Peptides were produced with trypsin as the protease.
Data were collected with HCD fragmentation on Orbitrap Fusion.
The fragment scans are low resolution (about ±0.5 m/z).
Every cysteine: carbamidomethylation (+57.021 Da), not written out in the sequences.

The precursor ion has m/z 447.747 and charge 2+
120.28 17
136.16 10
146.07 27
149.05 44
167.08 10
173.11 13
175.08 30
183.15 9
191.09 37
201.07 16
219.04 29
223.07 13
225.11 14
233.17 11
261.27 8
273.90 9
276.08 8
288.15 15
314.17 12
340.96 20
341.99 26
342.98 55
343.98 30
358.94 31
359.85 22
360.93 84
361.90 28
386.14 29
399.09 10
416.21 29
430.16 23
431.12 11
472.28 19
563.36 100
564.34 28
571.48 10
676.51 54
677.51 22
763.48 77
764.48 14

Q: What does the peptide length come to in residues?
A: A total of 7 residues.

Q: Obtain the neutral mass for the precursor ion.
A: The value is 893.479 Da, the product of (m/z − 1.00728) and 2.

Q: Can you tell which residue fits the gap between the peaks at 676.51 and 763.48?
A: The residue mass of serine (S) is 87.03, which matches the gap of 86.97.

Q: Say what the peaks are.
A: y1 (175.08); y2 (288.15); y3 (416.21); y4 (563.36); y5 (676.51); y6 (763.48); b2 (219.04); b2-18 (201.07); b3-18 (314.17); a2 (191.09); y4 13C (564.34); y5 13C (677.51); y6 13C (764.48)

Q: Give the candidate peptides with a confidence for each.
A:
1. MSIFQIR, probability 0.99

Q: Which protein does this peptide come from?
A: Uncharacterized protein (TK0001_1568, A0A2N9ALY6), residues 1 to 7; it is shared, with other genes numbering 1.